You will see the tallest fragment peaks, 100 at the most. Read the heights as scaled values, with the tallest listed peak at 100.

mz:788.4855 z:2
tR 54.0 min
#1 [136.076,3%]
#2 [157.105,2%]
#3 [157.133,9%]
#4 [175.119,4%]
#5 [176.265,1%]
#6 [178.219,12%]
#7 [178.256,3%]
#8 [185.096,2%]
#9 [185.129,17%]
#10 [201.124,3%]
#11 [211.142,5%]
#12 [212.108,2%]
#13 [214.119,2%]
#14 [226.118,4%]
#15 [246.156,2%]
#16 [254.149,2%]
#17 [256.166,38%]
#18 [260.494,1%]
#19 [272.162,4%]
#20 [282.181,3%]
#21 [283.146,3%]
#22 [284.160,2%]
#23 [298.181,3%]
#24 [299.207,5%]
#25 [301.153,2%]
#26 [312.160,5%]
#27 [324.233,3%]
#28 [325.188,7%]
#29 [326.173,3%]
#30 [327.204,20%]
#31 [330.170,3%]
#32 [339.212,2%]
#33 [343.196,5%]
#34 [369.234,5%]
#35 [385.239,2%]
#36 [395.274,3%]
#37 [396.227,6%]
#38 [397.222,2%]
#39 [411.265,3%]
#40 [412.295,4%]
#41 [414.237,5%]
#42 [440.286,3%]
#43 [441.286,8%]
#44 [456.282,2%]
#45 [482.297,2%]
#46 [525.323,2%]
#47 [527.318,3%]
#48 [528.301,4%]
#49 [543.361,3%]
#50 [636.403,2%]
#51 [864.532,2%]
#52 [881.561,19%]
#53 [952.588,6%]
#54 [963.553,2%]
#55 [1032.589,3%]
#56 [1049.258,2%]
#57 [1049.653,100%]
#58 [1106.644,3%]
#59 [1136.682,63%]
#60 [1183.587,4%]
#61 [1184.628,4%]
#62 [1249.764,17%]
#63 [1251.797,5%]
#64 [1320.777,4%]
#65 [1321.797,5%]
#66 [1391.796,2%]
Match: VTAALAPAVAAGVPVLR
Match probability: 0.99
Other contenders: none
PTMs: none; Calculated monoisotopic mass: 1574.9508 Da; Explained intensity: 48%; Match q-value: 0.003
Peak assignments: 1049.653 is y11+, 256.166 is int AAL, 327.204 is int AALA, 881.561 is y9+, 441.286 is y9++, 325.188 is b4-H2O+, 952.588 is y10+, 343.196 is b4+, 175.119 is y1+, 272.162 is b3+, 282.181 is int LAP, 201.124 is b2+, 527.318 is b6+, 456.282 is b5+, 525.323 is y11++, 254.149 is b3-H2O+, 864.532 is y9-NH3+

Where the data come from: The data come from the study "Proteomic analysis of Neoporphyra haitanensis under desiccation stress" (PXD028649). Organism of origin: Pyropia haitanensis. The protein sample was treated with trypsin for digestion. Instrument = Orbitrap Fusion Lumos; fragmentation = HCD.